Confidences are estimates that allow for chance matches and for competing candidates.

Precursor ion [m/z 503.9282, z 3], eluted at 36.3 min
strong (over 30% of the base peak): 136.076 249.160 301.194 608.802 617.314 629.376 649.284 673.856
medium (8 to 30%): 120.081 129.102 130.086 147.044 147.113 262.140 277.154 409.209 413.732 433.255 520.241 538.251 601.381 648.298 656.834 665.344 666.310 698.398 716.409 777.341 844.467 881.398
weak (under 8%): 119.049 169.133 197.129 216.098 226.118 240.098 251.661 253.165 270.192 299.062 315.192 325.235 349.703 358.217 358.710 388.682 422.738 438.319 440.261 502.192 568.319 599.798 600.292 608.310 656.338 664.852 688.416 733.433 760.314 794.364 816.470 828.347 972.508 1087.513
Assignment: YLRPVSQQEFDK
Estimated probability: 0.99
Runners-up: n/a
Chemical formula: C68H104N18O21 | Calculated monoisotopic mass: 1508.7623 Da | Bond coverage: 10 of 11 | Organism: Homo sapiens | Order taken from the database: P4-V5
Fragment matches:
136.076  immonium Y
249.160  a2
617.314  y10²⁺
629.376  b5
673.856  y11²⁺
649.284  y5-NH3
608.802  y10-NH3²⁺
665.344  y11-NH3²⁺
409.209  y3
538.251  y4
262.140  y2
666.310  y5
433.255  b3
716.409  b6
147.113  y1
698.398  b6-H2O
601.381  a5
777.341  y6-NH3
844.467  b7
129.102  y1-H2O
520.241  y4-H2O
648.298  y5-H2O
881.398  y7
130.086  y1-NH3
120.081  immonium F
277.154  b2
413.732  b7-H2O²⁺
169.133  internal-PV-CO
358.710  b6²⁺
216.098  internal-SQ
315.192  b5²⁺
794.364  y6
349.703  b6-H2O²⁺
608.310  y10-H2O²⁺
270.192  internal-LR
422.738  b7²⁺
688.416  a6
388.682  y6-H2O²⁺
440.261  internal-RPVS
816.470  a7
197.129  internal-PV
664.852  y11-H2O²⁺

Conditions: This sample is of Homo sapiens origin. Fragment ions were generated by HCD.